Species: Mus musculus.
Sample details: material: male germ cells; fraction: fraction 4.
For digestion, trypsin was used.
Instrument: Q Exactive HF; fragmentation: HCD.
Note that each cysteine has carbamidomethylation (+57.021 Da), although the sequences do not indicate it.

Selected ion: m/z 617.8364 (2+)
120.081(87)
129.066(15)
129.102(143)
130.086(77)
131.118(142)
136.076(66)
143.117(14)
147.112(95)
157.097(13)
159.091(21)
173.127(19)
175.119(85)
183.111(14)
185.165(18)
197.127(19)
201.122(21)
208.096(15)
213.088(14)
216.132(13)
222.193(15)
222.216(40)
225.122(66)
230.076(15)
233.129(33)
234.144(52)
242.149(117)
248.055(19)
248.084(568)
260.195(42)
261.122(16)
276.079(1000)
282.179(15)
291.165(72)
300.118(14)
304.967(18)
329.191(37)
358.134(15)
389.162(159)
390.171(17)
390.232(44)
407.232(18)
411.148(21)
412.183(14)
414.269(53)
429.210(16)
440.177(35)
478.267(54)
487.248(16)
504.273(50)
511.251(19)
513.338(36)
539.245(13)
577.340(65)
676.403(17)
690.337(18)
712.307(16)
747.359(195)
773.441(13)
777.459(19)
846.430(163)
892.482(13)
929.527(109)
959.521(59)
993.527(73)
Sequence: IQTDTVVAM(+15.99)LK
Certainty: 90%
Molecular formula: C53H95N13O18S | Bond coverage: 9 of 10 | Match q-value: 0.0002 | Protein's organism: Mus musculus | Order not shown by the fragments: I1-Q2
Explained peaks: 147.112 y1 +K; 260.195 y2 +L; 407.232 y3 +M(+15.99); 478.267 y4 +A; 577.340 y5 +V; 676.403 y6 +V; 777.459 y7 +T; 892.482 y8 +D; 993.527 y9 +T; 242.149 b2 +IQ; 129.102 y1-H2O; 130.086 y1-NH3; 414.269 y4-CH4SO; 513.338 y5-CH4SO; 929.527 y9-CH4SO; 225.122 b2-NH3